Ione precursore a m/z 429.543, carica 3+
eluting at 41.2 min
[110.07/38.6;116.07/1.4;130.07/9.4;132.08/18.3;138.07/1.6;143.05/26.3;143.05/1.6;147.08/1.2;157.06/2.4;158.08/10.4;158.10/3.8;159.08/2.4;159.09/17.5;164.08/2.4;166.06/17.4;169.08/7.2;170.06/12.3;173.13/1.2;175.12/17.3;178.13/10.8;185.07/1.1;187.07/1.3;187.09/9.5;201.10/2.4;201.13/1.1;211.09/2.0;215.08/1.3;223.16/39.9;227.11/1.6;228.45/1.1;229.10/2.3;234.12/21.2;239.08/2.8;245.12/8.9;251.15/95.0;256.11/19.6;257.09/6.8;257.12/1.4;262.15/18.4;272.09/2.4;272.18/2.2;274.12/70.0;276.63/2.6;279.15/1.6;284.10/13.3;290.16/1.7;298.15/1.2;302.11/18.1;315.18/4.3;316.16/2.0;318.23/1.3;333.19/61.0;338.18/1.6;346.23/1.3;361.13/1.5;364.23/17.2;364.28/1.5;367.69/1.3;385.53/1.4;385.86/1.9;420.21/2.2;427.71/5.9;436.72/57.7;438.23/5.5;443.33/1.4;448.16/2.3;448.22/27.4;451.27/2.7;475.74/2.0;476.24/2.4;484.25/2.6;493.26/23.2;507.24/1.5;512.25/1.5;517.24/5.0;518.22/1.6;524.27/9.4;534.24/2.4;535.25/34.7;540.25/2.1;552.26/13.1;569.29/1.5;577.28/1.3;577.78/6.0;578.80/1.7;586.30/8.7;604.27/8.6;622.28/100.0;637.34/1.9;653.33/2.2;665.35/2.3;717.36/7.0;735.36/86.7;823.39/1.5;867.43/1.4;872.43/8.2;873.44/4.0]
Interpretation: N[Deamidated]WLHISSDASR
Probability correct: 99%
Modifications: deamidation on N1 | Molecular formula: C55H83N17O19 | Theoretical neutral mass: 1285.6051 Da | Explained intensity: 77% | From protein: Alpha-1,4-N-acetylglucosaminyltransferase (A4GNT, Q9UNA3) | Position in protein: 144-154 | Neutral mass: 1285.607 Da | Order not fixed by the main ion series: none
Assigned peaks: 622.28: y6 | 251.15: int LH | 735.36: y7 | 274.12: a2 | 333.19: y3 | 436.72: y8(2+) | 223.16: int LH-CO | 110.07: immonium H | 535.25: y5 | 448.22: y4 | 493.26: y9(2+) | 262.15: y2 | 302.11: b2 | 159.09: immonium W | 175.12: y1 | 364.23: int LHI | 284.10: b2-H2O | 552.26: b4 | 245.12: y2-NH3 | 586.30: y10(2+) | 604.27: y6-H2O | 872.43: y8 | 717.36: y7-H2O | 577.78: y10-NH3(2+) | 427.71: y8-H2O(2+) | 517.24: y5-H2O | 315.18: y3-H2O | 158.10: y1-NH3 | 451.27: int LHIS | 484.25: y9-H2O(2+) | 276.63: b4(2+) | 159.08: int AS | 534.24: b4-H2O | 665.35: b5 | 420.21: b7(2+) | 316.16: y3-NH3 | 637.34: a5 | 518.22: y5-NH3 | 338.18: int HIS | 361.13: int SSDA | 367.69: b6-H2O(2+) | 187.07: int DA | 173.13: int IS-CO | 201.13: int IS

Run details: This sample is of Homo sapiens origin. Proteolysis was carried out with trypsin. Fragmentation by HCD.